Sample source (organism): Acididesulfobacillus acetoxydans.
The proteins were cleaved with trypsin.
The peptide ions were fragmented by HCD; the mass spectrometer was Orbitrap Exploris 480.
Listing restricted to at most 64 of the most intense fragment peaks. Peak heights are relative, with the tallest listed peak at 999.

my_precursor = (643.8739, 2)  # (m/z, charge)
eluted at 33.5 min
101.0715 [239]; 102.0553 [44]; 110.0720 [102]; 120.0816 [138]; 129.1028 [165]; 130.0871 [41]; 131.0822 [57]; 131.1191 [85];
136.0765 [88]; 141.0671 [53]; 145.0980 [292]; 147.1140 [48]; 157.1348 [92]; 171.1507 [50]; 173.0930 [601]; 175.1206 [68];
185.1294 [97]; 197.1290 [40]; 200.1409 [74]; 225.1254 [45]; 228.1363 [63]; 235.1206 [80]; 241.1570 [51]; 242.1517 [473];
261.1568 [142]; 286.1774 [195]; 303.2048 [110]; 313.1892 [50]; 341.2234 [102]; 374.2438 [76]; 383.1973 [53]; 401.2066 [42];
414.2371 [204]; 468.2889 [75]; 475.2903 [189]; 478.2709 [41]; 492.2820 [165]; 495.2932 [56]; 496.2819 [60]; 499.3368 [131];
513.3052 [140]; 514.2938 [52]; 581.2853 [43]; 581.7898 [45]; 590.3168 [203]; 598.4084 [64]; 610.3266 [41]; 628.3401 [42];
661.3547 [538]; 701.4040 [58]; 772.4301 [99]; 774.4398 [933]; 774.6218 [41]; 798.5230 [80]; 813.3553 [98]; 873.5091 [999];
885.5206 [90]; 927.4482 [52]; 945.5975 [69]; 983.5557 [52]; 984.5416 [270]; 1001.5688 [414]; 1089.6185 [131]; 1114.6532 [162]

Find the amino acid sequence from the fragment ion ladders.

The precursor at m/z 643.8739, charge 2+, has a neutral mass of 1285.733 Da.

From the C-terminus, the y series, with water plus one proton (19.018) as its origin:
y1 147.1140: +128.0962 = K
y2 261.1568: +114.0428 = N
y3 374.2438: +113.0870 = L/I
y4 475.2903: +101.0465 = T
y5 590.3168: +115.0265 = D
y6 661.3547: +71.0379 = A
y7 774.4398: +113.0851 = L/I
y8 873.5091: +99.0693 = V
y9 1001.5688: +128.0597 = Q
y10 1114.6532: +113.0844 = L/I
From the end of the y ladder to the whole peptide (MH+): 172.09 = tentatively A + T, order unknown

b series, N-terminal residue first, counted from a proton (1.007):
b2 173.0930: +172.0857 = tentatively A + T, order unknown
b3 286.1774: +113.0844 = L/I
b4 414.2371: +128.0597 = Q
b5 513.3052: +99.0681 = V

Partial sequence: (172.0857 Da)LQVLADTLNK. L = Leu or Ile.

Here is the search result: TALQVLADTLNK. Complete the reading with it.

- TA: calculated 172.085, observed 172.0857
The peptide's calculated mass is 1285.724 Da.

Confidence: confident, 99%
Peak labels: 101.0715 = imm(Q); 129.1028 = y1-18; 130.0871 = y1-17; 145.0980 = a2; 147.1140 = y1; 157.1348 = int. AL-28; 173.0930 = b2; 185.1294 = int. AL; 200.1409 = int. QV-28; 228.1363 = int. QV; 242.1517 = int. LQ; 261.1568 = y2; 286.1774 = b3; 313.1892 = int. ALQ; 374.2438 = y3; 401.2066 = int. LADT; 414.2371 = b4; 475.2903 = y4; 492.2820 = y9-18^2+; 495.2932 = b5-18; 496.2819 = b5-17; 513.3052 = b5; 590.3168 = y5; 661.3547 = y6; 774.4398 = y7; 873.5091 = y8; 983.5557 = y9-18; 984.5416 = y9-17; 1001.5688 = y9; 1114.6532 = y10